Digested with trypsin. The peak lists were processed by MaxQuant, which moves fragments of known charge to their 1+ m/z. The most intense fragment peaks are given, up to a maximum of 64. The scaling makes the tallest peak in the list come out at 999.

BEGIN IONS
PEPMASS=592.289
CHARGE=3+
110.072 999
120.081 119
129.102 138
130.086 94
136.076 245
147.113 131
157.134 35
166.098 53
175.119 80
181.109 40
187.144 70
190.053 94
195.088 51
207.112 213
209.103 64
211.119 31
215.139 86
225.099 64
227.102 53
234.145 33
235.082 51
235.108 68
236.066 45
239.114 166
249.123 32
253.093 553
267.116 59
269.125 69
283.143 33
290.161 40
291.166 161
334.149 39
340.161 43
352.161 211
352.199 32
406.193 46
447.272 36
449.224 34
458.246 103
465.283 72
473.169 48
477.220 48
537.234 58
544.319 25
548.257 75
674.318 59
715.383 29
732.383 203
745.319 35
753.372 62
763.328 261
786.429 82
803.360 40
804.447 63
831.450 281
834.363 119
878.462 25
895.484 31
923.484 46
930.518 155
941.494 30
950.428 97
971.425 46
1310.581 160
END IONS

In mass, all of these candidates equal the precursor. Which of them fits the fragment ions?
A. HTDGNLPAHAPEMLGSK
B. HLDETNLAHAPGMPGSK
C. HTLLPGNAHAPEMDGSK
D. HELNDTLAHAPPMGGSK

C
Series b and y, matched ions: 4 for A, 3 for B, 13 for C and 3 for D.

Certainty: 99%
Assignments:
110.072  imm H
129.102  y(1)-H2O
130.086  y(1)-NH3
147.113  y(1)
181.109  int(AH-CO)
187.144  int(TL-CO)
195.088  y(4)-NH3^2
209.103  int(AH)
211.119  a(2)
215.139  int(TL)
227.102  int(PE)
234.145  y(2)
239.114  b(2)
269.125  int(PGN)
291.166  y(3)
340.161  int(PGNA)
352.199  b(3)
406.193  y(4)
447.272  b(4)-H2O
465.283  b(4)
473.169  int(PEMD)
477.220  int(PGNAH)
537.234  y(5)
544.319  b(5)-H2O
548.257  int(PGNAHA)
715.383  b(7)-H2O
745.319  y(7)-H2O
763.328  y(7)
786.429  b(8)-H2O
834.363  y(8)
923.484  b(9)-H2O
941.494  b(9)
971.425  y(9)
1310.581  y(13)